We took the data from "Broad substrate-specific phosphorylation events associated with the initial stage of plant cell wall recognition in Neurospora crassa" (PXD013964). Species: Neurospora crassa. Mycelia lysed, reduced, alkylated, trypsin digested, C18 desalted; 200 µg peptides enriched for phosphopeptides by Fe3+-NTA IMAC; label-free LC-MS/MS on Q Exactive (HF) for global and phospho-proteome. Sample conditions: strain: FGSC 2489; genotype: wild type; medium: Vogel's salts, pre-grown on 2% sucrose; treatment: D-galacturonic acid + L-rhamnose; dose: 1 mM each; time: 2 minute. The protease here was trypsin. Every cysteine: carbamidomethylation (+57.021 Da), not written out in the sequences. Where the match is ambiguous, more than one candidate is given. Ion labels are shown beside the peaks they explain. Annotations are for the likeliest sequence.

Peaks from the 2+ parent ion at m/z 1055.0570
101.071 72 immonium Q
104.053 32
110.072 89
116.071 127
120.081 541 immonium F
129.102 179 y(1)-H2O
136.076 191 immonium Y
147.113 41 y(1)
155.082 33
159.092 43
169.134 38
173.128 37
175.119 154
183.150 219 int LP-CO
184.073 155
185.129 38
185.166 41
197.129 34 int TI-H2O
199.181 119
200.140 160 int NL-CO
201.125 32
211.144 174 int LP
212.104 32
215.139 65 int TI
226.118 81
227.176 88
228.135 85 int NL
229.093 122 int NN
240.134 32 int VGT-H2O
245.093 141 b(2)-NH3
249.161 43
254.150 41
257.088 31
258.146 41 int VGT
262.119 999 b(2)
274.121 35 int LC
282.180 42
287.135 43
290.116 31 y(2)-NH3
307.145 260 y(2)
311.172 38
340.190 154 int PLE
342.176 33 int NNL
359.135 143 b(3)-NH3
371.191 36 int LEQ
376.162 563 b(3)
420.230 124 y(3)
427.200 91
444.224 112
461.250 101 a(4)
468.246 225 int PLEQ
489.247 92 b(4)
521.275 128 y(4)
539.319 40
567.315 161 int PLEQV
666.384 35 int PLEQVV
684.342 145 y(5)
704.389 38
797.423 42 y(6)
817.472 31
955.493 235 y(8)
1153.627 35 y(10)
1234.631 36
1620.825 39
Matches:
1. FNNLPLEQVVGTIYTLCK, almost certain, 99%
Theoretical neutral mass: 2108.0976 Da; Matched intensity: 76%; Protein: PUM-HD domain-containing protein (NCU16560, V5IR29); Protein positions: 574-591